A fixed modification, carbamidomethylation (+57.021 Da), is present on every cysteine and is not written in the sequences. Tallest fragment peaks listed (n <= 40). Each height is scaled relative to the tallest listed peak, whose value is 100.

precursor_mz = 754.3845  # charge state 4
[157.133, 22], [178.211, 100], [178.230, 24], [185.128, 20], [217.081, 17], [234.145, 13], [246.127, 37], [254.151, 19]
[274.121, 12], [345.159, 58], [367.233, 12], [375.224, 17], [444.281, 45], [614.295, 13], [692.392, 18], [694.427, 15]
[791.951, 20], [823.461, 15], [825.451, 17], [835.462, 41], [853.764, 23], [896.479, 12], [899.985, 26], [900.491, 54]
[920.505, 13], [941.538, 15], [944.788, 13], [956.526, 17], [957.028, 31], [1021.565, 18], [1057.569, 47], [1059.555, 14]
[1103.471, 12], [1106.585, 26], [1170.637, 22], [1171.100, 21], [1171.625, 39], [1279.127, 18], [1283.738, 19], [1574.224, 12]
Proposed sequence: LACLSEEGNEIESGK[+114.0429]IIFSEHLPLSK
Match confidence: firm
Chemical formula: C131H212N34O45S; Precursor mass error: +0.7 ppm; Backbone bonds with an ion: 16 of 25; Protein match: Exosome complex exonuclease RRP44 (DIS3, Q9Y2L1); Protein positions: 211-236
Annotation: 157.133 -> a2+ | 185.128 -> b2+ | 217.081 -> internal SE | 234.145 -> y2+ | 246.127 -> internal CL-CO | 274.121 -> internal CL | 345.159 -> b3+ | 444.281 -> y4+ | 694.427 -> y6+ | 791.951 -> y13++ | 823.461 -> y7+ | 835.462 -> y14++ | 899.985 -> y15++ | 900.491 -> y15++ 13C | 956.526 -> y16++ | 957.028 -> y16++ 13C | 1057.569 -> y9+ | 1103.471 -> b10+ | 1106.585 -> y19++ | 1170.637 -> y10+ | 1171.100 -> y20++ | 1279.127 -> y22++ | 1283.738 -> y11+

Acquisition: Sample from Homo sapiens. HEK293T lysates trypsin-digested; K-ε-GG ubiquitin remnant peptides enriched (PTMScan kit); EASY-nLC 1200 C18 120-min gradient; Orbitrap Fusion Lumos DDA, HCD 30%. Recorded for this sample: strain: HEK293T; material: cells; genotype: mysterin RING finger and RZ finger mutant (H4014N/H4509A) overexpression; extract: K-ε-GG ubiquitin remnant peptide enrichment. Digestion enzyme: trypsin. MS/MS on Orbitrap Fusion Lumos, fragmentation by HCD.